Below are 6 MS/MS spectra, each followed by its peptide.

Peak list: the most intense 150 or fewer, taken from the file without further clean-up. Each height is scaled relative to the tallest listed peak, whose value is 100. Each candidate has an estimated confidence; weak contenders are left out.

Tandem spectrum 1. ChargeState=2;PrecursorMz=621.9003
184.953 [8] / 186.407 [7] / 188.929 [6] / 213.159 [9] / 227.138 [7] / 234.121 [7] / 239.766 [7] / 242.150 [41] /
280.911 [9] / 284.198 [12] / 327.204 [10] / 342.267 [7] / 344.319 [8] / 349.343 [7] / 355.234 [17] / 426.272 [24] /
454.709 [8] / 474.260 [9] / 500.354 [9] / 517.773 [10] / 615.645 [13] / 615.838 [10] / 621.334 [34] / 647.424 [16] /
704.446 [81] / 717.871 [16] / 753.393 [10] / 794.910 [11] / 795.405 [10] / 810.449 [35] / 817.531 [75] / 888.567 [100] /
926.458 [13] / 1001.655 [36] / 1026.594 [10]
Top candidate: AAVIALGFVLLR (confidence 99%)
Chemical formula: C60H103N15O13; Protein match: 26S proteasome regulatory subunit RPN2 (RPN2, P32565); Species: Saccharomyces cerevisiae; Measured neutral mass: 1241.786 Da; Order taken from the database: A1-V3, V9-R12
Peak labels: 213.159 -> internal VI, 242.150 -> b3, 284.198 -> internal AVI, 355.234 -> b4, 426.272 -> b5, 500.354 -> y4, 647.424 -> y5, 704.446 -> y6, 817.531 -> y7, 888.567 -> y8, 1001.655 -> y9

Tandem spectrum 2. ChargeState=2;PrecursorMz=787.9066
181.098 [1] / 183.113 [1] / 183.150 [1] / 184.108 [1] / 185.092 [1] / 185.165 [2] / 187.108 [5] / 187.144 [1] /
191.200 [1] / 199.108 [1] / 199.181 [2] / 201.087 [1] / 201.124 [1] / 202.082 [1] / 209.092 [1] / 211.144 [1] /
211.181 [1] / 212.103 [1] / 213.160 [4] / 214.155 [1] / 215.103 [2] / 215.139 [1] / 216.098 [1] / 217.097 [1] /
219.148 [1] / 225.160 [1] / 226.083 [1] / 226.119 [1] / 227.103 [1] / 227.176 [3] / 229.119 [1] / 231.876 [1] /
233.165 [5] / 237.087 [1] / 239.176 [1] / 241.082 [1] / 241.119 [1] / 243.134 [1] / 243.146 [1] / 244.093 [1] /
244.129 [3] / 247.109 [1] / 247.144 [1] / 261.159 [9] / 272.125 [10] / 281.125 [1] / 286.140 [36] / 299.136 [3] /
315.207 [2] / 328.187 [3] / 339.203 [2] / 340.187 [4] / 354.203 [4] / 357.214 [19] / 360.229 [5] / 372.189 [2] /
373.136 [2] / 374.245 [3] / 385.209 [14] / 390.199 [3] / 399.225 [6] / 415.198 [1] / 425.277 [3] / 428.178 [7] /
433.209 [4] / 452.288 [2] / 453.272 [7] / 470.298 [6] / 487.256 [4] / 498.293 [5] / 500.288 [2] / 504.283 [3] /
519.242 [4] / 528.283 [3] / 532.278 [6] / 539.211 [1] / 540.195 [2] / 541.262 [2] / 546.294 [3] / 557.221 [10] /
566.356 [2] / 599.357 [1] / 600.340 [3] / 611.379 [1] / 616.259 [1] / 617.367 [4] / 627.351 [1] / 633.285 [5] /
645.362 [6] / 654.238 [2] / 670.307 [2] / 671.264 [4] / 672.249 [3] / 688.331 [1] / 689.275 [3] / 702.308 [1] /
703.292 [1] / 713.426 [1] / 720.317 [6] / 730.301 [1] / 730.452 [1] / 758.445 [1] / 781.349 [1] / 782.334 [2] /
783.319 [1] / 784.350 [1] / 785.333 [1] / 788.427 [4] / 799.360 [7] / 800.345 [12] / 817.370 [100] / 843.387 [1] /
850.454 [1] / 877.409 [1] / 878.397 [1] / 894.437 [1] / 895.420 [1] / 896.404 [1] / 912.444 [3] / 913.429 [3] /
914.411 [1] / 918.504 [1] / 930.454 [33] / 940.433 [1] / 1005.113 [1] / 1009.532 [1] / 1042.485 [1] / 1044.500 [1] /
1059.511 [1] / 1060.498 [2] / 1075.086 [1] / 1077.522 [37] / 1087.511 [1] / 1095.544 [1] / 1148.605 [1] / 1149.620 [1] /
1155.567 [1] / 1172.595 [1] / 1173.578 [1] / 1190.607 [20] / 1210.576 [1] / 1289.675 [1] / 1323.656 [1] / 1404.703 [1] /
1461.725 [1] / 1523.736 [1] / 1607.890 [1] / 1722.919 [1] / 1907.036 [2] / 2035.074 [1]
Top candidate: LGDVLFLPSNEENK (confidence 99%)
Chemical formula: C70H111N17O24; Protein match: Urea amidolyase (DUR1,2, P32528); Species: Saccharomyces cerevisiae; Measured neutral mass: 1573.799 Da; Order taken from the database: N13-K14
Peak labels: 183.150 -> internal LP-CO, 185.092 -> internal PS, 185.165 -> internal VL-CO, 187.108 -> internal DV-CO, 202.082 -> internal SN, 211.144 -> internal LP, 213.160 -> internal VL, 215.103 -> internal DV, 216.098 -> internal NE-CO, 226.083 -> internal NE-H2O, 243.146 -> y2-H2O, 244.093 -> internal NE, 244.129 -> y2-NH3, 261.159 -> y2, 272.125 -> internal GDV, 281.125 -> internal PSN-H2O, 286.140 -> b3, 299.136 -> internal PSN, 328.187 -> internal DVL, 357.214 -> a4, 360.229 -> internal VLF, 372.189 -> y3-H2O, 373.136 -> internal NEE, 374.245 -> internal LFL, 385.209 -> b4, 390.199 -> y3, 428.178 -> internal PSNE, 470.298 -> a5, 498.293 -> b5, 519.242 -> y4, 557.221 -> internal PSNEE, 616.259 -> y5-NH3, 617.367 -> a6, 627.351 -> b6-H2O, 633.285 -> y5, 645.362 -> b6, 671.264 -> internal PSNEEN, 702.308 -> y6-H2O, 703.292 -> y6-NH3, 720.317 -> y6, 730.452 -> a7, 758.445 -> b7, 799.360 -> y7-H2O, 800.345 -> y7-NH3, 817.370 -> y7, 912.444 -> y8-H2O, 913.429 -> y8-NH3, 930.454 -> y8, 1059.511 -> y9-H2O, 1060.498 -> y9-NH3, 1077.522 -> y9, 1172.595 -> y10-H2O, 1173.578 -> y10-NH3, 1190.607 -> y10, 1289.675 -> y11, 1404.703 -> y12, 1461.725 -> y13

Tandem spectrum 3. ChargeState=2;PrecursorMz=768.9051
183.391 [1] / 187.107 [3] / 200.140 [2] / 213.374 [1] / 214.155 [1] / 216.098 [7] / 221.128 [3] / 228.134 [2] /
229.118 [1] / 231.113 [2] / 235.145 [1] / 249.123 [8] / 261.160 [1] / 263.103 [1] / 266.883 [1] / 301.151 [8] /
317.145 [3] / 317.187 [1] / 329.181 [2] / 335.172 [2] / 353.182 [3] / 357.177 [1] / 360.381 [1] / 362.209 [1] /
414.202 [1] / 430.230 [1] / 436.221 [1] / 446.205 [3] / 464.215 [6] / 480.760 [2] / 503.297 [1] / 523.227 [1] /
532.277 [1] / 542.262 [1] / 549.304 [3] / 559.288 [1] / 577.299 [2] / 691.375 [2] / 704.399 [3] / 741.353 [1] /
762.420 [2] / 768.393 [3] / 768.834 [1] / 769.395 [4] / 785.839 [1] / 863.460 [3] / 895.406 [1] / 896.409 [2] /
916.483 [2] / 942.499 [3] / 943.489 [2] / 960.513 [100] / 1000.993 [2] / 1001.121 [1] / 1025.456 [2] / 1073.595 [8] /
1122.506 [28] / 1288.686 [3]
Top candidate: FTSQIPTATSSQLR (confidence 90%)
Chemical formula: C66H109N19O23; Protein match: Kinetochore protein NDC80 (NDC80, P40460); Species: Saccharomyces cerevisiae; Measured neutral mass: 1535.796 Da; Order taken from the database: F1-T2, S3-Q4, T7-A8, T9-S10, S11-R14
Peak labels: 216.098 -> internal SQ, 221.128 -> a2, 231.113 -> b2-H2O, 249.123 -> b2, 317.145 -> internal TSQ, 329.181 -> internal SQI, 430.230 -> internal TSQI, 436.221 -> a4, 446.205 -> b4-H2O, 464.215 -> b4, 480.760 -> y9++, 503.297 -> y4, 549.304 -> a5, 559.288 -> b5-H2O, 577.299 -> b5, 691.375 -> y6, 863.460 -> y8, 942.499 -> y9-H2O, 943.489 -> y9-NH3, 960.513 -> y9, 1073.595 -> y10, 1288.686 -> y12

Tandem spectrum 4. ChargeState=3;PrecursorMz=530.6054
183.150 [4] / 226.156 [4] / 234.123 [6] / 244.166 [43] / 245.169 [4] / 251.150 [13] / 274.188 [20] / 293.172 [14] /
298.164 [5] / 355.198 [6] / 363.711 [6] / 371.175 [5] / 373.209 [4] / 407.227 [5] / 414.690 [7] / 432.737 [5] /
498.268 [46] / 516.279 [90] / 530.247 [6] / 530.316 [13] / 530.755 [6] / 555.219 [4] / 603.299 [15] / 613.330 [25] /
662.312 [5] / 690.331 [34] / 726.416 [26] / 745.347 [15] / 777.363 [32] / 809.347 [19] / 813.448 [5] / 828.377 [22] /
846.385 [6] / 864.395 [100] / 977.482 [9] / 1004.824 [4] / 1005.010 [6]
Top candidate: KQTASPLSSSTEEPK (confidence 99%)
Chemical formula: C66H112N18O27; Protein match: Cruciform DNA-recognizing protein 1 (CRP1, P38845); Species: Saccharomyces cerevisiae; Measured neutral mass: 1588.794 Da; Order taken from the database: K1-S5, T11-E12, P14-K15
Peak labels: 226.156 -> y2-H2O, 244.166 -> y2, 245.169 -> y2 iso1, 298.164 -> b6-H2O++, 355.198 -> y3-H2O, 363.711 -> b7++, 373.209 -> y3, 407.227 -> b8++, 498.268 -> b5-H2O, 516.279 -> b5, 603.299 -> y5, 613.330 -> b6, 690.331 -> y6, 726.416 -> b7, 777.363 -> y7, 813.448 -> b8, 846.385 -> y8-H2O, 864.395 -> y8, 977.482 -> y9

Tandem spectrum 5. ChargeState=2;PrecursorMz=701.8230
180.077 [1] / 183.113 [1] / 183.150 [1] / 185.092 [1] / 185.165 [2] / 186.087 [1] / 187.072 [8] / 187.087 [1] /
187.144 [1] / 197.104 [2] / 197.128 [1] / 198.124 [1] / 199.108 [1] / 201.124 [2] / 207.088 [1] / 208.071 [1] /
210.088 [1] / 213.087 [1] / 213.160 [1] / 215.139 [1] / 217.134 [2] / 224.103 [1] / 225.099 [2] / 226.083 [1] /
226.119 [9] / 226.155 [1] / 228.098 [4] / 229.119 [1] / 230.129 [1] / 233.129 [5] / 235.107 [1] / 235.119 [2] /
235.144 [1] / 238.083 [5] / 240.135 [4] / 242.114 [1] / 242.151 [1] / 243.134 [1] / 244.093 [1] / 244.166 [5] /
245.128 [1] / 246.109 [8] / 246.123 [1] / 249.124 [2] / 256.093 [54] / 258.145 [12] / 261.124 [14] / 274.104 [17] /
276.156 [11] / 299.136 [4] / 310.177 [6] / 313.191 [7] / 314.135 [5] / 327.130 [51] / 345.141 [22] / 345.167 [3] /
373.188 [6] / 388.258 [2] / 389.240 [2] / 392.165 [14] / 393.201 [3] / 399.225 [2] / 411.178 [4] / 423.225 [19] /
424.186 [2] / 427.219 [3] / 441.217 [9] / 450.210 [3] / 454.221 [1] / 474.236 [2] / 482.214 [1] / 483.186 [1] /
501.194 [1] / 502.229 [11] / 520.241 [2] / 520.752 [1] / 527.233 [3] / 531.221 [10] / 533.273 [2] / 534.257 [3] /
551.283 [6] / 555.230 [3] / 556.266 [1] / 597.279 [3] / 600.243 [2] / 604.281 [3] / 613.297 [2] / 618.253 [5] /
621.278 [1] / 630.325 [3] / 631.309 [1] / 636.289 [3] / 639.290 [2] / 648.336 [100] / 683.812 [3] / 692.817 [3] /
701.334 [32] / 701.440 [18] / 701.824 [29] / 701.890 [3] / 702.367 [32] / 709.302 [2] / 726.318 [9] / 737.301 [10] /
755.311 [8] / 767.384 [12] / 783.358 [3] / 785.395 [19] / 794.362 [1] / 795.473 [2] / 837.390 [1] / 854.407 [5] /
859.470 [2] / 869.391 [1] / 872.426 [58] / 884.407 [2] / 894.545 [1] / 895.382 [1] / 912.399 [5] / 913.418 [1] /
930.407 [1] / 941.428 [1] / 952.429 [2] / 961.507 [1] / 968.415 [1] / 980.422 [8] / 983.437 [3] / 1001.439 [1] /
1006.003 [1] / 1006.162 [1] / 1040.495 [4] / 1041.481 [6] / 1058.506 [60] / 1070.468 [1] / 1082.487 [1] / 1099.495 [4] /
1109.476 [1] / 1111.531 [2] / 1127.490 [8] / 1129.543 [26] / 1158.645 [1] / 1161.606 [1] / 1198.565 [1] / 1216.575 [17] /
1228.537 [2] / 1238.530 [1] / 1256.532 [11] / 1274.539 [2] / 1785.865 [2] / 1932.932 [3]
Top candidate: DQTWENRYYK (confidence 90%)
Chemical formula: C63H87N17O20; Protein match: Increased recombination centers protein 6 (IRC6, P43615); Species: Saccharomyces cerevisiae; Measured neutral mass: 1401.631 Da; Order taken from the database: D1-Q2, E5-R7
Peak labels: 226.083 -> b2-H2O, 244.093 -> b2, 310.177 -> y2, 327.130 -> b3-H2O, 345.141 -> b3, 520.752 -> y7-H2O++, 531.221 -> b4, 597.279 -> internal NRYY, 692.817 -> parent-H2O++, 701.824 -> parent++, 872.426 -> y6, 912.399 -> b7-H2O, 930.407 -> b7, 1040.495 -> y7-H2O, 1041.481 -> y7-NH3, 1058.506 -> y7, 1228.537 -> a9, 1238.530 -> b9-H2O, 1256.532 -> b9

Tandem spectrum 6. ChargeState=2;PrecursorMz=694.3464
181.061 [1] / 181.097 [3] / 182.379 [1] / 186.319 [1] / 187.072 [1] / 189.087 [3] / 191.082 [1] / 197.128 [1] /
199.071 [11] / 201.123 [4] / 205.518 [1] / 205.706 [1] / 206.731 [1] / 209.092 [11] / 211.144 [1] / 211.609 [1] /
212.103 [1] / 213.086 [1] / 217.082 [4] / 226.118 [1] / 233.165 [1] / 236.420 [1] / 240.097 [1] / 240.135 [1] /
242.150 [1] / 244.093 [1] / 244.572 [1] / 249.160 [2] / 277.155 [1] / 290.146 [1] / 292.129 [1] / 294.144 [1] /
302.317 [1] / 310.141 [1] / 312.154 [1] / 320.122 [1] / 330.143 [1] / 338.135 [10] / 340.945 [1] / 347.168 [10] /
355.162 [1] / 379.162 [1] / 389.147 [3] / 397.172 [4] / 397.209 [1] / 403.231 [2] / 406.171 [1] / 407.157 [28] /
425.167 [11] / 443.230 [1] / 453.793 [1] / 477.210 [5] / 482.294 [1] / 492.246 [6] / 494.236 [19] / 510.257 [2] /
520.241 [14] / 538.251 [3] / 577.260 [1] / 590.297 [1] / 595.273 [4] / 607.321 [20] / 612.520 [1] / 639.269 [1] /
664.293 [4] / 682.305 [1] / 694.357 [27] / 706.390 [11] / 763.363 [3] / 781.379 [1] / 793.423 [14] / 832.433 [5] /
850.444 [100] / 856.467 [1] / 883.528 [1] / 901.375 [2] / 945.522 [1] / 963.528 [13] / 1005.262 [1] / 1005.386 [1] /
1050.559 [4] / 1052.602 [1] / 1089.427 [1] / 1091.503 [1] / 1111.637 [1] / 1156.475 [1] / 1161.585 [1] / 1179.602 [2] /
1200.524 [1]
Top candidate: (-17.03)-QPESLGSVIFGDR (confidence 99%)
Chemical formula: C61H94N16O21; Measured neutral mass: 1386.678 Da; Order taken from the database: Q1-P2, D12-R13
Peak labels: 181.097 -> a2, 189.087 -> internal ES-CO, 191.082 -> b2-H2O, 199.071 -> internal ES-H2O, 201.123 -> internal SL, 209.092 -> b2, 217.082 -> internal ES, 290.146 -> y2, 310.141 -> a3, 320.122 -> b3-H2O, 330.143 -> y3-NH3, 338.135 -> b3, 347.168 -> y3, 397.172 -> a4, 407.157 -> b4-H2O, 425.167 -> b4, 477.210 -> y4-NH3, 494.236 -> y4, 510.257 -> a5, 520.241 -> b5-H2O, 538.251 -> b5, 577.260 -> b6-H2O, 595.273 -> b6, 607.321 -> y5, 664.293 -> b7-H2O, 682.305 -> b7, 706.390 -> y6, 763.363 -> b8-H2O, 781.379 -> b8, 793.423 -> y7, 832.433 -> y8-H2O, 850.444 -> y8, 945.522 -> y9-H2O, 963.528 -> y9, 1050.559 -> y10, 1161.585 -> y11-H2O, 1179.602 -> y11

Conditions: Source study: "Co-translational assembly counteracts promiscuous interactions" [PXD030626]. Material from Saccharomyces cerevisiae was analysed. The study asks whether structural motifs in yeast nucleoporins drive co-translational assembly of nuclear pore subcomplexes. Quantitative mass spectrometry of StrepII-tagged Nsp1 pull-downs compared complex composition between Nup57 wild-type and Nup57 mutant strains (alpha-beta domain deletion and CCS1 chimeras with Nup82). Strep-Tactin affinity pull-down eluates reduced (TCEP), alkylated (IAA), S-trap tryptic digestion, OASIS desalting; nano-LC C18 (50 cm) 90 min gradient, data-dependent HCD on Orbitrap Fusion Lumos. Digestion: trypsin. The measurements were made on Orbitrap Fusion Lumos. Processing: isotope clusters collapsed and converted to charge 1; other peaks left as measured.